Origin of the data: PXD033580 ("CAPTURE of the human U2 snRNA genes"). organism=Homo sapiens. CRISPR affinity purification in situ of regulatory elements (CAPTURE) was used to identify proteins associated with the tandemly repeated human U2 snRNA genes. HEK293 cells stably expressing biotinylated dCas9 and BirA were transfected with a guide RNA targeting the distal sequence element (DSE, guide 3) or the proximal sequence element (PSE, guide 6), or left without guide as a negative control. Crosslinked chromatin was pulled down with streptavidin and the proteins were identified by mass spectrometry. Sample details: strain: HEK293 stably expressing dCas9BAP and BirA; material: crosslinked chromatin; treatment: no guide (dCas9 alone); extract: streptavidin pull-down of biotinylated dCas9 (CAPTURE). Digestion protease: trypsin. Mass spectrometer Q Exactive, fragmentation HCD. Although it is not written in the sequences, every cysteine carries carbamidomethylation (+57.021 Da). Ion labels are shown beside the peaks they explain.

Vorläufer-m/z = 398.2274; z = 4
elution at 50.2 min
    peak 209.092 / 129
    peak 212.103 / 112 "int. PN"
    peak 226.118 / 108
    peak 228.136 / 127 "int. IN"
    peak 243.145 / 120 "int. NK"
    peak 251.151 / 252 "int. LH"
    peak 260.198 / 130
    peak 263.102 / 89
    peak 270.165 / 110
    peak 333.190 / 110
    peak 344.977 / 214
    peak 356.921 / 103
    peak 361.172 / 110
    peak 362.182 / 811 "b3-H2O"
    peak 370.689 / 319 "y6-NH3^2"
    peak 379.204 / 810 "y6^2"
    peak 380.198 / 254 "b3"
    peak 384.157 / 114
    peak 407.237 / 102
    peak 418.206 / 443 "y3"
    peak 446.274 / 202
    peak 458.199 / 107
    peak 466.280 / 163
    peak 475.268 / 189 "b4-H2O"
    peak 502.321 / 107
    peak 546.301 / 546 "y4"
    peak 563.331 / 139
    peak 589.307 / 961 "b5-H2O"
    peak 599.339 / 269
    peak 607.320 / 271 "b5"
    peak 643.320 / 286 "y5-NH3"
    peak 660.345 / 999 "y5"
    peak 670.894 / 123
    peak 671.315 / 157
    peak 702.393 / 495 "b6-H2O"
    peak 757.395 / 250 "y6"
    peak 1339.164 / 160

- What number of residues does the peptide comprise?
  Length: 13 residues.

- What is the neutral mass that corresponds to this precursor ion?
  1588.880 Da, obtained as 4 × (m/z − 1.00728).

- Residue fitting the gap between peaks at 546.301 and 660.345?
  The spacing of 114.044 matches asparagine (N), whose residue mass is 114.043.

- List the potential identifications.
  ELHINLIPNKQDR
Confidence: near certain

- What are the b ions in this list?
  b3 and b5.

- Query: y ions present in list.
  y3, y4, y5 and y6.